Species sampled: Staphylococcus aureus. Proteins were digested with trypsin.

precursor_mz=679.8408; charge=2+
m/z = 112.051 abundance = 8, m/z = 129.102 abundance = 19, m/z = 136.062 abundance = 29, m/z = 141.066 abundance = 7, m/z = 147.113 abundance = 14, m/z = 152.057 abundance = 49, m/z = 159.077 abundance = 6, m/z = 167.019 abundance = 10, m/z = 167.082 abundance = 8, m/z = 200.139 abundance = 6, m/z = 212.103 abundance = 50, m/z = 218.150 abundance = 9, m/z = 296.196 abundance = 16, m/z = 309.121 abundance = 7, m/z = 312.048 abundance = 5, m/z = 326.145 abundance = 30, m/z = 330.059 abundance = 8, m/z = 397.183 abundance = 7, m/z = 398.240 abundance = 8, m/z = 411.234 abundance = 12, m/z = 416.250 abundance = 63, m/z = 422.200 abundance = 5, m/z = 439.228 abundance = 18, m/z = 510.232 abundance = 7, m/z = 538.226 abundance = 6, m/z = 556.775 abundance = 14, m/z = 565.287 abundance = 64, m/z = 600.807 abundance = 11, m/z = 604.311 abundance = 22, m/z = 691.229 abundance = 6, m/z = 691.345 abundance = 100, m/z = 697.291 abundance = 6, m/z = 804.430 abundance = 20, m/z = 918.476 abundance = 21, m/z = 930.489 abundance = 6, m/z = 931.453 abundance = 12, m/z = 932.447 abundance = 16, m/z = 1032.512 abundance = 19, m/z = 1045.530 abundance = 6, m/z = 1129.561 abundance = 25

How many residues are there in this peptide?
Residues: 14.

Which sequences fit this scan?
* ASAPNNISGMPTAK (almost certain, 99%)

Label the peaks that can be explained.
147.113 (y1) | 218.150 (y2) | 416.250 (y4) | 604.311 (y6) | 691.345 (y7) | 804.430 (y8) | 918.476 (y9) | 1032.512 (y10) | 1129.561 (y11) | 565.287 (y11 2+) | 600.807 (y12 2+) | 159.077 (b2) | 129.102 (y1-H2O) | 200.139 (y2-H2O) | 398.240 (y4-H2O) | 556.775 (y11-NH3 2+) | 141.066 (b2-H2O) | 212.103 (b3-H2O) | 538.226 (b6-NH3) | 326.145 (int PNN) | 397.183 (int APNN) | 439.228 (int PNNI)

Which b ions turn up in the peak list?
b2.

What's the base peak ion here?
The identity of the m/z 691.345 peak is y7: the last 7 residues (SGMPTAK), charge 1+.

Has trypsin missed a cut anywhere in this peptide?
Missed cleavages: none.

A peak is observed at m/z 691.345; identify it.
Peak m/z 691.345 -> y7: the last 7 residues (SGMPTAK), charge 1+.